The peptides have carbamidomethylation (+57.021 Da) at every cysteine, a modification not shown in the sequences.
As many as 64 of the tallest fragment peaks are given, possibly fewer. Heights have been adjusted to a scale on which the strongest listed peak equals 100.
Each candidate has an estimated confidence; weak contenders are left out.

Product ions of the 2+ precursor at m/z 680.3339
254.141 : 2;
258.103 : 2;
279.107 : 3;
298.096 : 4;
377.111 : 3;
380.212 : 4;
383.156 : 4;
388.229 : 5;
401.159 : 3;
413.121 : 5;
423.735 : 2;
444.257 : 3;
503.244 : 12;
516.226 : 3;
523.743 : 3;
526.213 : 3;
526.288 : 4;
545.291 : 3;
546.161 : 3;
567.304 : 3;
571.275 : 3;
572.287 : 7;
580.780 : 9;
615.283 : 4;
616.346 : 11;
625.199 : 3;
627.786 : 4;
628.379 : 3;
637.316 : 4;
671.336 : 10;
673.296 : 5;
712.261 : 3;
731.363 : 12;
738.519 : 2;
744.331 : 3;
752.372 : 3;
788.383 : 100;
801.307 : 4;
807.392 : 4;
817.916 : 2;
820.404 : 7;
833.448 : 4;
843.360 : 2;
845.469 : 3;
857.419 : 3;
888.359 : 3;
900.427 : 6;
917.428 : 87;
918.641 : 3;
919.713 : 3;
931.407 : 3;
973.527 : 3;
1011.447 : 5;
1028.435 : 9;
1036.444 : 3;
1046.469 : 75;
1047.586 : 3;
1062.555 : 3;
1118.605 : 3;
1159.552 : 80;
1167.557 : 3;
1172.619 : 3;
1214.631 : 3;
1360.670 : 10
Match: SLLEEGDLDAAAR - 99%
Calculated mass: 1358.6678 Da
Matched intensity: 67%
Cleavages seen: 8 of 12
Source protein: MICOS complex subunit MIC60 (PDIGIT_LOCUS9221, A0A9W4UI49)
Organism: Periconia digitata
Specificity: one end was not made by the enzyme
Stretches of unproven order: S1-L2, A10-R13
Peak identities:
254.141 : 2 = unknown;
258.103 : 2 = unknown;
279.107 : 3 = unknown;
298.096 : 4 = unknown;
377.111 : 3 = unknown;
380.212 : 4 = unknown;
383.156 : 4 = unknown;
388.229 : 5 = y4;
401.159 : 3 = unknown;
413.121 : 5 = unknown;
423.735 : 2 = unknown;
444.257 : 3 = unknown;
503.244 : 12 = unknown;
516.226 : 3 = unknown;
523.743 : 3 = y10^2+;
526.213 : 3 = unknown;
526.288 : 4 = unknown;
545.291 : 3 = unknown;
546.161 : 3 = unknown;
567.304 : 3 = unknown;
571.275 : 3 = y11-H2O^2+;
572.287 : 7 = b5;
580.780 : 9 = unknown;
615.283 : 4 = unknown;
616.346 : 11 = y6;
625.199 : 3 = unknown;
627.786 : 4 = unknown;
628.379 : 3 = unknown;
637.316 : 4 = unknown;
671.336 : 10 = precursor-H2O^2+;
673.296 : 5 = unknown;
712.261 : 3 = unknown;
731.363 : 12 = y7;
738.519 : 2 = unknown;
744.331 : 3 = b7;
752.372 : 3 = unknown;
788.383 : 100 = y8;
801.307 : 4 = unknown;
807.392 : 4 = unknown;
817.916 : 2 = unknown;
820.404 : 7 = unknown;
833.448 : 4 = unknown;
843.360 : 2 = unknown;
845.469 : 3 = unknown;
857.419 : 3 = b8;
888.359 : 3 = unknown;
900.427 : 6 = unknown;
917.428 : 87 = y9;
918.641 : 3 = unknown;
919.713 : 3 = unknown;
931.407 : 3 = unknown;
973.527 : 3 = unknown;
1011.447 : 5 = unknown;
1028.435 : 9 = unknown;
1036.444 : 3 = unknown;
1046.469 : 75 = y10;
1047.586 : 3 = unknown;
1062.555 : 3 = unknown;
1118.605 : 3 = unknown;
1159.552 : 80 = y11;
1167.557 : 3 = b12-H2O;
1172.619 : 3 = unknown;
1214.631 : 3 = unknown;
1360.670 : 10 = unknown

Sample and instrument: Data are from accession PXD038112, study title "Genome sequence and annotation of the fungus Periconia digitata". The sample was sourced from Periconia digitata. Recorded for this sample: strain: Y3 (CNCM I-4278); material: mycelium. Digested with trypsin. Acquisition instrument: timsTOF Pro.